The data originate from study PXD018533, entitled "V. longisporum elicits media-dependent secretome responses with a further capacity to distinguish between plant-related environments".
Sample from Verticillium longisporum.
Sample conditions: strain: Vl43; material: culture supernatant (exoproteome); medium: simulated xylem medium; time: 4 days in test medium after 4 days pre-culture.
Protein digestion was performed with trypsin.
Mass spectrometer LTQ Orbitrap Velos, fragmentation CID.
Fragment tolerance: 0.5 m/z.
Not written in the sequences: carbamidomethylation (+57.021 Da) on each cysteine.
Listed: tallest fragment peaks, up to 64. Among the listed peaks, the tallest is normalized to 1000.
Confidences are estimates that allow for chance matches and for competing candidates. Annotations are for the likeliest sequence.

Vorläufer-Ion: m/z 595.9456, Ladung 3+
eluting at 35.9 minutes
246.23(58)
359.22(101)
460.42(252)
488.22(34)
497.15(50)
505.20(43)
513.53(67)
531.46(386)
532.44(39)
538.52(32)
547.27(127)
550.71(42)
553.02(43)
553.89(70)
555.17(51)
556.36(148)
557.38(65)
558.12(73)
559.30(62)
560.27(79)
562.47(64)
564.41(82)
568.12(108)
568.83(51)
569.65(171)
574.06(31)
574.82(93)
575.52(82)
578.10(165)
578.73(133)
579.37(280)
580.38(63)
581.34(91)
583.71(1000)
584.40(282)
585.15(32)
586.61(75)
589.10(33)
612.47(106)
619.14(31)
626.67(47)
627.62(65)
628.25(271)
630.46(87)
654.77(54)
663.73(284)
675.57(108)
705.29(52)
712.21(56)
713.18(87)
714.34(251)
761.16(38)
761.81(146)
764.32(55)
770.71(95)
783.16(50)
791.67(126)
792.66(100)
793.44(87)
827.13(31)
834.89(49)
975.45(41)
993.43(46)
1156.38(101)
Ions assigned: [(246.23, "y2 +AR"), (359.22, "y3 +I"), (460.42, "y4 +T"), (531.46, "y5 +A"), (630.46, "y6 +V"), (556.36, "y10^2+"), (675.57, "b6"), (993.43, "b9 +CGT"), (1156.38, "b10 +Y"), (578.73, "b10^2+"), (628.25, "b11^2+ +V"), (663.73, "b12^2+ +A"), (612.47, "y6-H2O"), (975.45, "b9-H2O"), (761.81, "b14-H2O^2+"), (770.71, "b14^2+ or y14-H2O^2+"), (532.44, "y5 M+1")]
Assignment: LNGGDW[Dioxidation]CGTYVATIAR
Certainty: 80%